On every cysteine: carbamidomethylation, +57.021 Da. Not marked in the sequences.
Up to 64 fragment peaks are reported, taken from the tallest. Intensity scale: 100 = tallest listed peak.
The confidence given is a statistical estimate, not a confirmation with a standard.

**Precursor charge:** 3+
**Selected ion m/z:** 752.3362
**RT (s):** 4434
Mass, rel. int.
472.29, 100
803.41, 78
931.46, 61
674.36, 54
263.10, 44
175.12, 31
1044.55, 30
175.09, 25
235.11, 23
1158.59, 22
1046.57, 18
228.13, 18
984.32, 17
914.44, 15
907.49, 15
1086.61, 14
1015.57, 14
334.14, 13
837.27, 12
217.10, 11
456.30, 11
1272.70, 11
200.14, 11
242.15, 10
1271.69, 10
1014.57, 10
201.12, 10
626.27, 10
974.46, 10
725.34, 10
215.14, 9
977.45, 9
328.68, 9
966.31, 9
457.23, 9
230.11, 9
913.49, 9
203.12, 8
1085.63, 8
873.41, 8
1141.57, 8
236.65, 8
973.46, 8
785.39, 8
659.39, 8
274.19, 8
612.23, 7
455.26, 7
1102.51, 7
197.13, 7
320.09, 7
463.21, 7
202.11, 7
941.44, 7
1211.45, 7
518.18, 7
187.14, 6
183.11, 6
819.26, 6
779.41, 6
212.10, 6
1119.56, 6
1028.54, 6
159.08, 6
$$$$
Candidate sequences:
1) FDASDEDGM[Oxidation]INLQEW[Oxidation]PTVR, 0.90
Molecular formula: C96H143N25O36S | Monoisotopic mass: 2253.9848 Da | Intensity explained: 62% | Bonds covered: 11 of 18 | Species: Ectocarpus siliculosus | Observed mass: 2253.987 Da | Order not shown by the fragments: F1-D2, S4-M9, P16-T17
Identified fragments: 472.29 y4; 803.41 y6; 931.46 y7; 674.36 y5; 263.10 b2; 175.12 y1; 1044.55 y8; 235.11 a2; 1158.59 y9; 228.13 y4-NH3 2+; 984.32 b9; 914.44 y7-NH3; 334.14 b3; 242.15 int(LQ); 201.12 int(TV); 328.68 y5-H2O 2+; 457.23 y7-H2O 2+; 1141.57 y9-NH3; 236.65 y4 2+; 274.19 y2; 455.26 y4-NH3; 320.09 int(DGM[Oxidation]); 1211.45 b11; 183.11 int(TV-H2O); 159.08 int(AS)

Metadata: Sampled organism(s): Ectocarpus siliculosus. Sample details: strain: Ec32; material: histones from isolated nuclei; extract: acid-extracted histones, SDS-PAGE gel band, protease digest. Proteins were digested with trypsin. Peptides were fragmented with HCD and the spectra were recorded on Q Exactive HF-X.